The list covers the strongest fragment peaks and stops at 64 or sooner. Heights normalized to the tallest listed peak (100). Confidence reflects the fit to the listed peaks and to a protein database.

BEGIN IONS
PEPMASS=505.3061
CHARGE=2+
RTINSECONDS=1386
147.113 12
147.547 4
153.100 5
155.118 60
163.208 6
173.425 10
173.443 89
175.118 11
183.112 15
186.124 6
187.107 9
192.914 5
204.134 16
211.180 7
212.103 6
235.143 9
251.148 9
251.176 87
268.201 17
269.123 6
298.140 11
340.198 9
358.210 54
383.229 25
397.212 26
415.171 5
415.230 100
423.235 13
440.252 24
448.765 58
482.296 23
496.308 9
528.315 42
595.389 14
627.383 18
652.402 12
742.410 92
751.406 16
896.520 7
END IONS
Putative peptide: no confident match
Measured neutral mass: 1008.598 Da

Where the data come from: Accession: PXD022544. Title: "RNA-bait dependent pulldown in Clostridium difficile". Sample source (organism): Clostridioides difficile 630. Bait RNAs coupled to adaptor-biotin streptavidin Dynabeads M-270; lysate applied, washed, eluted with LDS sample buffer; LC-MS/MS on Orbitrap Fusion. Conditions of this sample: strain: 630; material: cell lysate; extract: RNA-bait pull-down eluate (streptavidin beads). The protein sample was treated with trypsin for digestion. The instrument was Orbitrap Fusion, and the fragmentation method was HCD.